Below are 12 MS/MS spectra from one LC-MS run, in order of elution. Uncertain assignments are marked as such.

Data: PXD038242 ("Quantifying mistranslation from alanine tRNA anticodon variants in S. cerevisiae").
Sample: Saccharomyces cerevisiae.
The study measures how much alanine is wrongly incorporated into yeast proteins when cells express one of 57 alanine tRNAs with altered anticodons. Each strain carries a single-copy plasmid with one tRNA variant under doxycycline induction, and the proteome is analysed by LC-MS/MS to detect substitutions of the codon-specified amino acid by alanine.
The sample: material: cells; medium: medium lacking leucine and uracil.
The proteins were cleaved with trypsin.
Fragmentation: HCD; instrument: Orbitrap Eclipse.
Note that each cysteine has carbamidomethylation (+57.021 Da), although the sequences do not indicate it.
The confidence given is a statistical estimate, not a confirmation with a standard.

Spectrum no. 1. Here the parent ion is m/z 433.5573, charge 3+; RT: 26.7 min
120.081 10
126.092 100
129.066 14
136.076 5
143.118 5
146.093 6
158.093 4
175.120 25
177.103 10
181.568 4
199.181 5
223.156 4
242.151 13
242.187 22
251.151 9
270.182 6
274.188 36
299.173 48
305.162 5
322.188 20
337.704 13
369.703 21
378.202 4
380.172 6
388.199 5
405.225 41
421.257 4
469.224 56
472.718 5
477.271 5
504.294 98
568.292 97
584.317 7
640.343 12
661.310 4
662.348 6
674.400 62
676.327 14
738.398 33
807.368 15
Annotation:
126.092: imm K(ac)-NH3
143.118: imm K(ac)
158.093: y1-NH3
175.120: y1
242.151: b2
274.188: y2
472.718: y8++
662.348: b6-H2O
676.327: y6
807.368: y7
Peptide: AK(+42.01)LHMGTEDVR, 90%

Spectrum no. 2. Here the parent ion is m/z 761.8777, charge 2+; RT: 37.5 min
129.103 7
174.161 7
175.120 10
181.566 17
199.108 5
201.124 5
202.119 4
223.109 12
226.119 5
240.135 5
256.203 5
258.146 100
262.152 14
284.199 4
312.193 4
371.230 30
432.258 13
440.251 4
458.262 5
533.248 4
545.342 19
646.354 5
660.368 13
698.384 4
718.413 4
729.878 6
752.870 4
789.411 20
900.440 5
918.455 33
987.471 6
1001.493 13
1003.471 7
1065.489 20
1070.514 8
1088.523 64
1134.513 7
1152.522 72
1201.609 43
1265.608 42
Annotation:
175.120: y1
201.124: internal LS
240.135: b2-H2O
256.203: internal K(+42.01)L-CO
258.146: b2
262.152: y2
284.199: internal K(+42.01)L
371.230: b3
432.258: y3
440.251: b4-H2O
458.262: b4
533.248: y8++
545.342: y4
660.368: y5
729.878: precursor-CH4SO++
752.870: precursor-H2O++
789.411: y6
900.440: y7-H2O
918.455: y7
1001.493: y8-CH4SO
1065.489: y8
1088.523: y9-CH4SO
1134.513: y9-H2O
1152.522: y9
1201.609: y10-CH4SO
1265.608: y10
Peptide: SK(+42.01)LSM(+15.99)EEDLK(+42.01)SR, 90%

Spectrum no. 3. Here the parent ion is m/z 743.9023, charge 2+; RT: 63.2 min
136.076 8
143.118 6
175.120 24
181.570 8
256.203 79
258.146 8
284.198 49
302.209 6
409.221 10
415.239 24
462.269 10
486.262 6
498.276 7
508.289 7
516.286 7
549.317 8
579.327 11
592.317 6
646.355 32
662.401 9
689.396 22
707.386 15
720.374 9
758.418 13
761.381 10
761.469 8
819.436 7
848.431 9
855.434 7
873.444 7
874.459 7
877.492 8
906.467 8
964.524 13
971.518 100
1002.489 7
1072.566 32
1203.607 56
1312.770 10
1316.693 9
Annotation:
143.118: a1
175.120: y1
256.203: a2
284.198: b2
415.239: b3
486.262: y9++
498.276: b4-H2O
516.286: b4
646.355: y6
761.381: y7
874.459: y8
971.518: y9
1072.566: y10
1203.607: y11
1316.693: y12
Peptide: K(+42.01)LMTPLDGITAER, 99%

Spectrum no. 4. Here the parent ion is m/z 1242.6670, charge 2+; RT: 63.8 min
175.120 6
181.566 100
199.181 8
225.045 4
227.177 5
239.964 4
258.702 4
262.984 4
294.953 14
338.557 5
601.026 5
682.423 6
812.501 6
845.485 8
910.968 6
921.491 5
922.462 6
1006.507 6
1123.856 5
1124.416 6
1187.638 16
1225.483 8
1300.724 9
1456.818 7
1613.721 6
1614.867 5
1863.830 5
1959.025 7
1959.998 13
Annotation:
175.120: y1
199.181: a2
227.177: b2
845.485: y7
922.462: y17-H2O++
1006.507: y19-H2O++
1187.638: y10
1300.724: y11
1456.818: y13
1614.867: y15
1959.025: y18
Peptide: ILLDAPCSGTGVIGK(+42.01)DQSVK(+42.01)VSR, 40%

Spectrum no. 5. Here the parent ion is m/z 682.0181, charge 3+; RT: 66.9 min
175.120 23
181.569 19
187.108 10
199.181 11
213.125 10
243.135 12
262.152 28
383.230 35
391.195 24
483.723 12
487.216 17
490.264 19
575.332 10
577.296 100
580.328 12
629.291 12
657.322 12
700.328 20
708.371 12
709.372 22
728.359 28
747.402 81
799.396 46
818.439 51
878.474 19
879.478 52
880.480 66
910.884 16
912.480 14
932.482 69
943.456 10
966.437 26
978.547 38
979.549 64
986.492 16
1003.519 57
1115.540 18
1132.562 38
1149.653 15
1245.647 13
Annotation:
175.120: y1
187.108: b2
243.135: internal LE
262.152: y2
391.195: y3
487.216: b5
490.264: y4
577.296: y5
657.322: b7
728.359: b8
747.402: y6
799.396: b9
818.439: y7
912.480: b10
932.482: y8
986.492: y9-NH3
1003.519: y9
1115.540: y10-NH3
1132.562: y10
1245.647: y11
Peptide: VSGQDVAAALEANAK(+42.01)SVESR, 99%

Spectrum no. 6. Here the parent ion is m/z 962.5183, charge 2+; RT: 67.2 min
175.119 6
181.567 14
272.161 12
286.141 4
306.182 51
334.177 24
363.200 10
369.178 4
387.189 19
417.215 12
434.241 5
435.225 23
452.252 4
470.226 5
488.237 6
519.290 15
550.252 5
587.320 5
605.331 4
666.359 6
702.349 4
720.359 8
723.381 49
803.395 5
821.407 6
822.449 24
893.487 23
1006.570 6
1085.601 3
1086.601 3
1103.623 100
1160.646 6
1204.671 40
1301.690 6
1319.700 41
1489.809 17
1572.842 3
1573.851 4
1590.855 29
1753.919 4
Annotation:
175.119: y1
272.161: internal TK(+42.01)
286.141: internal K(+42.01)D
306.182: a2
334.177: b2
363.200: y3
369.178: internal TK(+42.01)D-H2O
387.189: internal TK(+42.01)D
417.215: b3-H2O
435.225: b3
488.237: internal TK(+42.01)DT
519.290: y5
550.252: internal YTK(+42.01)D
587.320: b4-H2O
605.331: b4
666.359: y6
702.349: b5-H2O
720.359: b5
723.381: y7
803.395: b6-H2O
821.407: b6
822.449: y8
893.487: y9
1006.570: y10
1086.601: y11-NH3
1103.623: y11
1204.671: y12
1301.690: y13-H2O
1319.700: y13
1489.809: y14
1572.842: y15-H2O
1573.851: y15-H2O isotope
1590.855: y15
1753.919: y16
Peptide: K(+42.01)YTK(+42.01)DTPLAVGFGVSTR, 90%

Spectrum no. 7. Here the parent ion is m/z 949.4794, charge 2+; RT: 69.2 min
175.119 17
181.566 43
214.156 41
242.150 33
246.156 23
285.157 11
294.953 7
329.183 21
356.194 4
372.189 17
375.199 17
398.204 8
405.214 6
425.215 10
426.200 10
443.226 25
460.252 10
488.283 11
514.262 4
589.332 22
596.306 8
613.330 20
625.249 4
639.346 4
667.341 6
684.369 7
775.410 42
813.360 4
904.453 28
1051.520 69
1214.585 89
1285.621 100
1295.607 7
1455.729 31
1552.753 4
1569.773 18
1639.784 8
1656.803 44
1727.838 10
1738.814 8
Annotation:
175.119: y1
214.156: a2
242.150: b2
246.156: y2
285.157: internal NK(+42.01)
329.183: b3
356.194: internal NK(+42.01)A
372.189: internal SNK(+42.01)
375.199: y3
405.214: internal K(+42.01)AY
425.215: b4-H2O
426.200: b4-NH3
443.226: b4
488.283: y4
589.332: y5
596.306: b5-NH3
613.330: b5
667.341: b6-NH3
684.369: b6
775.410: y6
904.453: y7
1051.520: y8
1214.585: y9
1285.621: y10
1455.729: y11
1552.753: y12-NH3
1569.773: y12
1639.784: y13-NH3
1656.803: y13
1727.838: y14
Peptide: K(+42.01)ASNK(+42.01)AYFEWTIEAR, 90%

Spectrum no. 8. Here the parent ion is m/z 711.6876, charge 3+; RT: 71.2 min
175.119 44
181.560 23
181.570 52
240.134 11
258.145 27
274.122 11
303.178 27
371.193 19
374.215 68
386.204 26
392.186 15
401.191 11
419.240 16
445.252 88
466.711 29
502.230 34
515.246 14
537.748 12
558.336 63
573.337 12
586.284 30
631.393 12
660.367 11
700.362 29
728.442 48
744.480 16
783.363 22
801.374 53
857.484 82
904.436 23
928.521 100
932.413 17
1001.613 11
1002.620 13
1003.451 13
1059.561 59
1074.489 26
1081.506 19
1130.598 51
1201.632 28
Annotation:
175.119: y1
240.134: b2-H2O
258.145: b2
274.122: internal MAA
303.178: y2
371.193: internal AEK(+42.01)
374.215: y3
386.204: b3
392.186: b7-H2O++
401.191: b7++
445.252: y4
466.711: b8++
502.230: b9++
515.246: b4
537.748: b10++
558.336: y5
586.284: b5
728.442: y6
783.363: b7-H2O
801.374: b7
857.484: y7
928.521: y8
932.413: b8
1003.451: b9
1059.561: y9
1074.489: b10
1130.598: y10
1201.632: y11
Peptide: SK(+42.01)QEASQMAAMAEK(+42.01)LAAQR, 70%; alternatively (+42.01)-SKQEASQMAAMAEK(+42.01)LAAQR, 5%

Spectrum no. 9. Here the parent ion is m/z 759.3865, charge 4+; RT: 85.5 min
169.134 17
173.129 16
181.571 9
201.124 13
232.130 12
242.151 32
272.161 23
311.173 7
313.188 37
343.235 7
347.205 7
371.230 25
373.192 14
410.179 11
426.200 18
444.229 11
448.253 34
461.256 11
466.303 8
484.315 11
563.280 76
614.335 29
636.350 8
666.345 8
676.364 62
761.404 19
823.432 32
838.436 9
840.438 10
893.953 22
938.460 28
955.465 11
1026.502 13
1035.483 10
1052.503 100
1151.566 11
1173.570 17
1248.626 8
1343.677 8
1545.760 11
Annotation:
242.151: b2
311.173: internal PVN
313.188: b3
347.205: y3
373.192: internal K(+42.01)AM
410.179: internal HSGQ
426.200: internal PVND
444.229: b4
448.253: y4
563.280: y5
614.335: b5
676.364: y6
761.404: b6
823.432: y7
893.953: b16++
938.460: y8
1035.483: y9-NH3
1052.503: y9
1151.566: b10
1248.626: y11
Peptide: AK(+42.01)AMK(+42.01)FADGFLIHSGQPVNDFIDTATR, 70%; alternatively (+42.01)-AKAMK(+42.01)FADGFLIHSGQPVNDFIDTATR, 15%

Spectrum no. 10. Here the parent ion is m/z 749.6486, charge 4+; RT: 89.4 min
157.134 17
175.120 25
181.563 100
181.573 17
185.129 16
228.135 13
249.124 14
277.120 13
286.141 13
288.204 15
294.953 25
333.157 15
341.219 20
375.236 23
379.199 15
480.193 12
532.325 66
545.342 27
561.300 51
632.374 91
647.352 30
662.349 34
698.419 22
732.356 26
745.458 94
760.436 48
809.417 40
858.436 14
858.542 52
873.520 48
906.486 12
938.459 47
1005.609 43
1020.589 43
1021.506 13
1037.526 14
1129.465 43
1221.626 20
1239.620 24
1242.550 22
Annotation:
157.134: a2
175.120: y1
185.129: b2
286.141: internal GID
288.204: y2
341.219: internal IVQ
375.236: y3
561.300: y5
662.349: y6
809.417: y7
938.459: y8
1037.526: y9
1239.620: y11
Peptide: AIVQVFEGTSGIDVK(+42.01)K(+42.01)TTVEFTGESLR, 35%

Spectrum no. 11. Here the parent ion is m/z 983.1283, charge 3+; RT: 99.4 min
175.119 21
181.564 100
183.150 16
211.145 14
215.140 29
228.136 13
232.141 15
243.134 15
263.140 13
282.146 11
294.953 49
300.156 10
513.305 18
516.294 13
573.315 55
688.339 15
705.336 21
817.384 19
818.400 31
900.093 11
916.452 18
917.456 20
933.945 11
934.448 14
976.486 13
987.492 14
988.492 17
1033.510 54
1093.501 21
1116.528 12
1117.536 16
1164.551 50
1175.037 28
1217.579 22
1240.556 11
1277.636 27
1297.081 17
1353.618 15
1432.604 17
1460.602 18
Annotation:
175.119: y1
215.140: a2
232.141: y2
243.134: b2
282.146: internal LEG-H2O
300.156: internal LEG
705.336: y6
933.945: y18++
934.448: y18++ isotope
976.486: y9
1033.510: y10
1093.501: y21++
1164.551: y11
1175.037: y22++
1277.636: y12
1432.604: a13
1460.602: b13
Peptide: ELLNEYGFDGDNAPIIMGSALCALEGR with a sodium ion in place of a proton (+21.982 Da) (unlocalised), 40%

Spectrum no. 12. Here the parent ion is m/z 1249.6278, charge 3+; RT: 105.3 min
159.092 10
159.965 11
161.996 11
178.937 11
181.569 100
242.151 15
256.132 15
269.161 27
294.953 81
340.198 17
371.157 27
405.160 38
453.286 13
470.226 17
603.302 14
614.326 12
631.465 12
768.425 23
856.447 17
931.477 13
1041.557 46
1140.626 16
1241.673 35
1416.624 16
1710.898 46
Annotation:
159.092: imm W
242.151: internal AK(+42.01)
256.132: internal PGT
269.161: y2
340.198: y3
371.157: internal PGTD
405.160: b3
453.286: y4
470.226: internal PGTDV
603.302: b5
768.425: y7
1041.557: y10
1140.626: y11
1241.673: y12
1710.898: y17
Peptide: WAM(+15.99)VVEN(+0.98)GIVTYAAK(+42.01)ETNPGTDVTVSSVESVLAHL, 75%; alternatively WAM(+15.99)VVENGIVTYAAK(+42.01)ETN(+0.98)PGTDVTVSSVESVLAHL, 5%; alternatively WAM(+15.99)VVENGIVTYAAK(+42.01)ETNPGTDVTVSSVESVLAHL selected as M+1, 5%